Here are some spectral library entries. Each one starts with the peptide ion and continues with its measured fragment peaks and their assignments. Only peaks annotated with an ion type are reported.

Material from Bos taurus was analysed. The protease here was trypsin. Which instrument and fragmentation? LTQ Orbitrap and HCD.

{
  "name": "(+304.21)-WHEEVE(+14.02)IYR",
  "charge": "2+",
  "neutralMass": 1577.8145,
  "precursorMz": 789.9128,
  "mz": [110.0712,136.0754,158.0928,175.1191,443.7220,463.2946,491.2840,493.2584,564.7901,594.3262,693.3961,757.4004,822.4315,951.4766,1088.5349,1128.5743],
  "intensity": [483,454,72,921,245,219,281,159,168,88,283,93,325,515,1000,186],
  "ion": ["H immonium","Y immonium","y1-NH3","y1","b4++","a1","b1","b5++","b6++","y4","y5","b3","y6","y7","y8","b6"]
}
Assignment confidence: 90%

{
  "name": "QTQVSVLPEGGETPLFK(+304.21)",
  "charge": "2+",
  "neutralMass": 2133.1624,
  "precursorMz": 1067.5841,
  "mz": [200.1400,212.1030,228.1334,230.1133,305.2095,329.1821,340.1613,341.1453,358.1711,439.2269,440.2140,451.3175,457.2435,470.1843,526.2647,527.2509,598.3842,808.5192,909.5619,1095.6298,1152.6598,1360.7289,1378.7335],
  "intensity": [95,209,116,357,125,98,459,501,378,110,246,747,98,79,306,99,367,1000,311,94,87,129,549],
  "ion": ["internal QV-CO","b2-H2O","internal QV","b2","intact tag","internal TQV","b3-H2O","b3-NH3","b3","b4-H2O","b4-NH3","y1","b4","internal PEGGE","b5-H2O","b5-NH3","y2","y4","y5","y7","y8","y10-H2O","y10"]
}
Assignment confidence: 99%

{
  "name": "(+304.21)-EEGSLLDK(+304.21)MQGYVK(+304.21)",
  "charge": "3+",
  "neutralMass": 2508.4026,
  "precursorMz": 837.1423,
  "mz": [136.0755,305.2094,406.2594,434.2523,451.3149,535.3001,550.3796,563.2922,620.3140,689.3351,707.3547,713.4525,731.4382,740.9249,770.4659,792.4363,820.4372,881.5079,898.5316,933.5208,1029.5638,1030.0491,1030.5442,1048.5449],
  "intensity": [258,484,96,685,1000,197,255,395,88,201,370,183,241,218,303,204,352,89,106,267,250,90,194,714],
  "ion": ["Y immonium","intact tag","a1","b1","y1","a2","y2","b2","b3","b4-H2O","b4","y3","y7++","b8++","y4","a5","b5","y5-NH3","y5","b6","y6","b13++","b7-H2O","b7"]
}
Assignment confidence: 99%

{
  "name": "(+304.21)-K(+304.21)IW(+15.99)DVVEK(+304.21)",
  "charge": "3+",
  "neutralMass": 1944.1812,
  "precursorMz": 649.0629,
  "mz": [305.2096,369.2568,425.7998,451.3162,526.8352,562.3499,580.3605,584.3493,633.8835,634.3808,679.4267,683.4207,737.5061,778.4940,893.5284,1077.5895,1208.6890],
  "intensity": [385,914,440,512,138,92,307,1000,270,270,242,151,202,218,220,144,96],
  "ion": ["intact tag","b1++","b2++","y1","b3++","y2-H2O","y2","b4++","b5++","b5++ 13C","y3","b6++","b1","y4","y5","y6-H2O","y7"]
}
Assignment confidence: 90%